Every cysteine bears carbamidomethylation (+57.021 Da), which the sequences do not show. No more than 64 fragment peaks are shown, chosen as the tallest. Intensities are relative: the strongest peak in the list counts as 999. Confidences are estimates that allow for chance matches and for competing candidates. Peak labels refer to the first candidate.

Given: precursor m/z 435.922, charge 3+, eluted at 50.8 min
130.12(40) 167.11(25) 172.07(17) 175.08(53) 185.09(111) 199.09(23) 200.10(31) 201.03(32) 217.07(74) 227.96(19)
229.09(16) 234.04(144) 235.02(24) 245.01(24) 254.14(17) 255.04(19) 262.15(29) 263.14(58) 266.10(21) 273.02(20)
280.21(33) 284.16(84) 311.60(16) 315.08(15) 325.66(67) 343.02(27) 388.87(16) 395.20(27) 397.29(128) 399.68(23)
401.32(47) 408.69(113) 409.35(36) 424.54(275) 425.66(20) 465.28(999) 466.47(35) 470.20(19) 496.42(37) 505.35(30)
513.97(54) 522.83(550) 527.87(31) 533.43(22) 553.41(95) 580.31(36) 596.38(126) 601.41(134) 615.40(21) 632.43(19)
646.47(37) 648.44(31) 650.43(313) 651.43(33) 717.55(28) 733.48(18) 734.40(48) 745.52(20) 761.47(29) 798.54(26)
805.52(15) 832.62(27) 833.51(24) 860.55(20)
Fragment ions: 167.11: y1-18 | 185.09: y1 | 234.04: a2 | 262.15: b2 | 284.16: y2 | 397.29: y3 | 408.69: y7^2 | 465.28: y8^2 | 496.42: y4 | 522.83: y9^2 | 553.41: y5 | 596.38: y10^2 | 650.43: y6 | 651.43: y6+i
Likeliest peptide: NFDLR(+10)PGVIVR(+10)
Reliability: confident, 99%
Elemental formula: C46[13C]12H96N10[15N]8O15
Calculated monoisotopic mass: 1304.7468 Da
Matched intensity: 60%
Bonds covered: 10 of 10
Observed mass: 1304.744 Da
Residues the ladder does not order: none

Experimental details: Species sampled: Homo sapiens. Recorded for this sample: strain: HEK293 Flp-In T-REx; material: whole cell lysate; medium: SILAC DMEM high glucose with 10% dialyzed FBS; time: 72 h after siRNA transfection; silac mix: TRABD siRNA versus non-targeting siRNA. The protease used was trypsin. Mass spectrometer Orbitrap Ascend, fragmentation HCD. Expect fragment mass errors of up to 0.5 m/z.